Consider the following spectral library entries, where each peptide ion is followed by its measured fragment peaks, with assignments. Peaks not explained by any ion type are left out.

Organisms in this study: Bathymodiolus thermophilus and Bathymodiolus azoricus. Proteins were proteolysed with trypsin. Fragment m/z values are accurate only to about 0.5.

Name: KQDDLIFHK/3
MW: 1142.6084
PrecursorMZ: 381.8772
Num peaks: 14
147.16 9 y1
272.72 19 y4^2
284.19 10 y2
329.39 100 y5^2
431.28 96 y3
432.40 17 y3 iso1
487.41 38 b4
488.32 8 b4 iso1
499.65 47 b8^2
508.35 29 y8^2
544.36 23 y4
545.39 7 y4 iso1
600.36 53 b5
601.31 14 b5 iso1
Posterior probability: 0.99

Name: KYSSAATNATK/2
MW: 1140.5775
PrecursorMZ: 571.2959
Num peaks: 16
248.30 36 y2
292.33 16 b2
433.66 24 y4
438.33 13 a4
498.46 26 b10^2 or y10-18^2
517.46 8 y5-17
534.34 6 y5
605.51 6 y6
608.54 10 b6
676.45 10 y7
763.48 18 y8
823.70 15 b8
850.41 100 y9
851.45 47 y9 iso1
894.56 26 b9
1013.34 71 y10
Posterior probability: 0.99

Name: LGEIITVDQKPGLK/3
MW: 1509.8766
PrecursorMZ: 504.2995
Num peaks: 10
300.14 34 b3
335.88 12 y6^2
413.36 9 b4
493.43 20 y9^2
526.27 3 b5
550.07 67 y10^2
606.45 40 y11^2
670.92 67 y12^2
699.58 100 y13^2
785.53 4 y7
Posterior probability: 0.99

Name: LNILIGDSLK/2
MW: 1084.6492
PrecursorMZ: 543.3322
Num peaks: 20
228.20 30 b2
341.30 34 b3
347.45 9 y3
426.32 8 a4
437.37 10 b4-17
454.37 28 b4
462.27 10 y4
519.34 88 y5
520.30 9 y5 iso1
534.24 59 parent-18^2
550.40 17 b5-17
567.36 37 b5
568.42 4 b5 iso1
632.38 94 y6
633.37 15 y6 iso1
745.47 100 y7
746.49 6 y7 iso1
858.50 64 y8
859.58 9 y8 iso1
972.67 8 y9
Posterior probability: 0.99

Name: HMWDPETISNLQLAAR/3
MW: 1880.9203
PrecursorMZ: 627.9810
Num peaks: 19
246.24 17 y2
317.29 13 y3
430.35 20 y4
505.78 14 b8^2
549.28 15 b9^2
552.41 7 b4-18
558.52 24 y5
597.31 9 b10-18^2
622.07 12 parent-18^3
653.54 9 y6-18
662.89 34 b11^2
671.59 10 y6
727.08 27 b12^2
783.55 47 b13^2
819.13 100 b14^2
854.62 58 b15^2
872.55 16 y8
879.41 7 b7-18
1010.48 7 b8
Posterior probability: 0.99